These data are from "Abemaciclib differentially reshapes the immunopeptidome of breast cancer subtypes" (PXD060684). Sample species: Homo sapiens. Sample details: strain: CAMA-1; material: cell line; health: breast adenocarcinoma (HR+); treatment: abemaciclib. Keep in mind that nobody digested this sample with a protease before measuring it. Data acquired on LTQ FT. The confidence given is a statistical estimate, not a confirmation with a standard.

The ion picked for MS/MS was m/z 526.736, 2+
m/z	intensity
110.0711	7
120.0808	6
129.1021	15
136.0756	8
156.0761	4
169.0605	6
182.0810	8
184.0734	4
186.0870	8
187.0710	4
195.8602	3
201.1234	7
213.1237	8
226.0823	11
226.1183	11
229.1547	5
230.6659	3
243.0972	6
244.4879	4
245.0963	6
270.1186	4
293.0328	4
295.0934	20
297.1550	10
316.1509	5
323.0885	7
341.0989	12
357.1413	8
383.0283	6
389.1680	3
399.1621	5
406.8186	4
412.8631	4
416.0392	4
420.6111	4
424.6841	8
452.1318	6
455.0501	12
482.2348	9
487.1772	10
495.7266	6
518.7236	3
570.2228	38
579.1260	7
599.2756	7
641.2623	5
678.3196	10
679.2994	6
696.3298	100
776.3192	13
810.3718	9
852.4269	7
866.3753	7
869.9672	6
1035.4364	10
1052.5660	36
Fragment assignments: y1 (156.08) | y2 (270.12) | y3 (399.16) | y5 (599.28) | y6 (696.33) | y7 (810.37) | b2 (243.10) | b3 (357.14) | y6-H2O (678.32) | y6-NH3 (679.30) | Imm-H (110.07)
Proposed sequence: [Acetyl]-AENPSLENH
How sure: 99%
Competing matches: none close
Modifications: acetylation on the N-terminus
Monoisotopic mass: 1051.4571 Da
Explained intensity: 30%
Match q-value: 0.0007
Protein match: Importin subunit alpha-4 (KPNA3, O00505)
Position in protein: 2-10
Precursor neutral mass: 1051.457 Da
Order not shown by the fragments: A1-E2, S5-L6